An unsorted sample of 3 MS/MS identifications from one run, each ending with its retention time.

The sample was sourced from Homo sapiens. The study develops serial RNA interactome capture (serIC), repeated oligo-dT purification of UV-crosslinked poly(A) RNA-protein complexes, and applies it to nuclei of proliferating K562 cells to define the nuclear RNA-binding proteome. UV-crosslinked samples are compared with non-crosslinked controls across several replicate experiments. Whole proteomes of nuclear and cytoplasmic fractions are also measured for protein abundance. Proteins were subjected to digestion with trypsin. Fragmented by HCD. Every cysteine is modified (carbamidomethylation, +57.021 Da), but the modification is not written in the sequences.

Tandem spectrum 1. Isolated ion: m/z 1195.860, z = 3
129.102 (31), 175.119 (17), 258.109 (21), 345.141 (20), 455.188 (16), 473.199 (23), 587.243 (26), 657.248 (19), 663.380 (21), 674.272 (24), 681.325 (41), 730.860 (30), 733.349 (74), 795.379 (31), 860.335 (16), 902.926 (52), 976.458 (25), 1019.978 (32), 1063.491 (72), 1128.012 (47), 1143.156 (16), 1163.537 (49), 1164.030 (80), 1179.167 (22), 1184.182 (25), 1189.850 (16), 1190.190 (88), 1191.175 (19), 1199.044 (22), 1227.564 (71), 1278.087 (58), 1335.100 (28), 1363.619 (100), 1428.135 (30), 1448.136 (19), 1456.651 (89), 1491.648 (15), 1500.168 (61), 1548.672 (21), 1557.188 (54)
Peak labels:
* 175.119 = y1 +R
* 733.349 = y7
* 681.325 = y12^2+
* 730.860 = y13^2+ +V
* 795.379 = y14^2+ +E
* 902.926 = y16^2+ +SQ
* 976.458 = y17^2+ +F
* 1019.978 = y18^2+ +S
* 1063.491 = y19^2+ +S
* 1128.012 = y20^2+ +E
* 1163.537 = y21^2+ +A
* 1199.044 = y22^2+ +A
* 1227.564 = y23^2+ +G
* 1278.087 = y24^2+ +T
* 1335.100 = y25^2+ +N
* 1363.619 = y26^2+ +G
* 1428.135 = y27^2+ +E
* 1456.651 = y28^2+ +G
* 1500.168 = y29^2+ +S
* 1557.188 = y30^2+ +N
* 258.109 = b3 +AAD
* 345.141 = b4 +S
* 473.199 = b5 +Q
* 587.243 = b6 +N
* 674.272 = b7 +S
* 860.335 = b9 +GE
* 1448.136 = y28-NH3^2+
* 1491.648 = y29-NH3^2+
* 1548.672 = y30-NH3^2+
* 455.188 = b5-H2O
* 657.248 = b7-NH3
* 1189.850 = prec-H2O^3+
* 1190.190 = prec-NH3^3+
* 1164.030 = y21^2+ isotope
Best candidate: AADSQNSGEGNTGAAESSFSQEVSREQQPSSASER [near certain, 99%]
RT: 52.1 min

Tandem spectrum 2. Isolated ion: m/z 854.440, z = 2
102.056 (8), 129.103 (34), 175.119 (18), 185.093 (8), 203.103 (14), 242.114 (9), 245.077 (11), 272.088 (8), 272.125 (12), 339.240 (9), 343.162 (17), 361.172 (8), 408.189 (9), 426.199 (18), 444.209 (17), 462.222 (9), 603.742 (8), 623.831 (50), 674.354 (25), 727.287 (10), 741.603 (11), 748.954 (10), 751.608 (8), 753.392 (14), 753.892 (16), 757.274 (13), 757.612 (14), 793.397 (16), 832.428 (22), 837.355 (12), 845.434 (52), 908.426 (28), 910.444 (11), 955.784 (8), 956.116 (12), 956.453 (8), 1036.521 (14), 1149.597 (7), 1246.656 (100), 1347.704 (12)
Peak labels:
* 175.119 = y1 +R
* 793.397 = y6
* 908.426 = y7 +D
* 1036.521 = y8 +K
* 1149.597 = y9 +L
* 1246.656 = y10 +P
* 623.831 = y10^2+
* 1347.704 = y11 +T
* 674.354 = y11^2+
* 753.392 = y13^2+ +SA
* 203.103 = b2 +TT
* 361.172 = b4 +SA
* 462.222 = b5 +T
* 185.093 = b2-H2O
* 272.125 = b3-H2O
* 343.162 = b4-H2O
* 444.209 = b5-H2O
* 845.434 = prec-H2O^2+
* 339.240 = PLK internal
* 753.892 = y13^2+ isotope
Best candidate: TTSATPLKDNTQQFR [near certain, 99%]
RT: 37.0 min

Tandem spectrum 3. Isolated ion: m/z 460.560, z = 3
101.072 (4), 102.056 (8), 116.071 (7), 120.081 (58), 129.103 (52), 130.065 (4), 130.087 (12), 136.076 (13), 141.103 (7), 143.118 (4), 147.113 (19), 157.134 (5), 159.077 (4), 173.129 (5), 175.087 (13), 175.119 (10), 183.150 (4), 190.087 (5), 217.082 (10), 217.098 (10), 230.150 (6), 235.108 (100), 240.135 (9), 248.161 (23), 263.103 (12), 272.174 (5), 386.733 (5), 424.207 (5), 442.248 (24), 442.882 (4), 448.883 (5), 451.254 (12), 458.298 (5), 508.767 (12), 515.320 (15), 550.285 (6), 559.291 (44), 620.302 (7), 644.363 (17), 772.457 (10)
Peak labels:
* 147.113 = y1 +K
* 248.161 = y2 +T
* 458.298 = y4 +PI
* 515.320 = y5 +G
* 644.363 = y6 +E
* 772.457 = y7 +K
* 386.733 = y7^2+
* 451.254 = y8^2+ +E
* 508.767 = y9^2+ +D
* 559.291 = y10^2+ +T
* 263.103 = b2 +DF
* 129.103 = y1-H2O
* 130.087 = y1-NH3
* 230.150 = y2-H2O
* 116.071 = y2-NH3^2+
* 442.248 = y8-H2O^2+
* 550.285 = y10-H2O^2+
* 235.108 = a2
* 217.082 = TD internal
* 102.056 = Imm-E
* 120.081 = Imm-F
Best candidate: DFTDEKEGPITK [near certain, 99%]
RT: 38.1 min